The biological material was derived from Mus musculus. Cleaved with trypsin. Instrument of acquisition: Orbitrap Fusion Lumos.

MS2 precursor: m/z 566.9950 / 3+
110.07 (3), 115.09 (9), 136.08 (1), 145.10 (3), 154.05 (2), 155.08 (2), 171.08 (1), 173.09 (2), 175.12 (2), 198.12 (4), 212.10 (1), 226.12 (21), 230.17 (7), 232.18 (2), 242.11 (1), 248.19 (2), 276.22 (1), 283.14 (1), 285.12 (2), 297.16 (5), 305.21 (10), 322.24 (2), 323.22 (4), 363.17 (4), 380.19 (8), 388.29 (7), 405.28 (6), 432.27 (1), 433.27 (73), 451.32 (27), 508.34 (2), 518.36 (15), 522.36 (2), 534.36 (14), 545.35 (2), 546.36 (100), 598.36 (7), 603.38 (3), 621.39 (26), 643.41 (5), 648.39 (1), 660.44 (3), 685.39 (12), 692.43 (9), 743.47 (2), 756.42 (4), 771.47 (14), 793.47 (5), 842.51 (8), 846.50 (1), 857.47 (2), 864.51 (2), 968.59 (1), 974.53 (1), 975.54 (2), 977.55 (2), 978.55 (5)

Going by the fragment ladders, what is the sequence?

Taking the precursor at m/z 566.9950 with its charge of 3+, we get a neutral mass of 1697.963 Da.

The y ladder begins at 19.018 (water plus a proton) and is read from the C-terminus:
y1 451.32: +432.30 = K(+304.21)
y2 598.36: +147.04 = M(+15.99)
y3 685.39: +87.03 = S
y4 756.42: +71.03 = A
y5 857.47: +101.05 = T
The last y ion falls 841.50 short of MH+, which corresponds to a gap (residues unknown)

b ladder as read from the N-terminus, with a proton (1.007) as the base:
b1 433.27: +432.26 = Q with the terminal +304.21
b2 546.36: +113.09 = L/I
b3 643.41: +97.05 = P
b4 771.47: +128.06 = Q
b5 842.51: +71.04 = A

Spectrum assigned to [+304.2071]-QIPQATASM[+15.9949]K[+304.2071] (calc. 1697.963 Da). The steps do not tell L from I, so the letters chosen there are not shown by the ladders.

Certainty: 99%
Fragment ions: 546.36 [b2], 433.27 [b1], 451.32 [y1], 621.39 [y3-CH4SO], 226.12 [int. PQ], 518.36 [a2], 534.36 [y2-CH4SO], 771.47 [b4], 685.39 [y3], 305.21 [intact tag], 692.43 [y4-CH4SO], 842.51 [b5], 598.36 [y2], 405.28 [a1], 297.16 [int. PQA], 643.41 [b3], 793.47 [y5-CH4SO], 756.42 [y4], 198.12 [int. PQ-CO], 145.10 [int. AT-CO], 155.08 [int. AT-H2O], 743.47 [a4], 864.51 [y6-CH4SO], 173.09 [int. AT], 857.47 [y5]